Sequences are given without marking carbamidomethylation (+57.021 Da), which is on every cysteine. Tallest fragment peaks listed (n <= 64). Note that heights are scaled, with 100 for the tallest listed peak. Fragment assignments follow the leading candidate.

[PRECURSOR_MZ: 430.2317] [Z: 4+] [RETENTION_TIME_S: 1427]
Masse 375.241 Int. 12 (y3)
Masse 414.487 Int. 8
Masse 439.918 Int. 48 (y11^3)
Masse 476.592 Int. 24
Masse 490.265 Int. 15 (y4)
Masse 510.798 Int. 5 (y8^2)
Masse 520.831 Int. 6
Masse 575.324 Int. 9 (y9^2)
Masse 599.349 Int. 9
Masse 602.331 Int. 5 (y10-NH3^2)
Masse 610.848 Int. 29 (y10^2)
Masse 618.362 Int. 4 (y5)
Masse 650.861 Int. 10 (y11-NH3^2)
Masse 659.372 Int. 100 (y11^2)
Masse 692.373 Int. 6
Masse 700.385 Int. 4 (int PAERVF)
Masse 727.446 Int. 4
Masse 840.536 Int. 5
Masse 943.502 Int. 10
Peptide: NTGQPAERVFKDLSR 99%
Modifications: none | Elemental formula: C73H120N24O24 | Theoretical neutral mass: 1716.8907 Da | Precursor error: +4.0 ppm | Observed mass: 1716.898 Da | Order not shown by the fragments: N1-Q4, R8-F10, L13-R15

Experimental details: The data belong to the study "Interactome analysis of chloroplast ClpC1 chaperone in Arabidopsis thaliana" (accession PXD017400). The sample material stems from Arabidopsis thaliana. Sample conditions: material: rosette leaf, StrepTactin affinity eluate. The digesting enzyme was trypsin. Spectra from Q Exactive.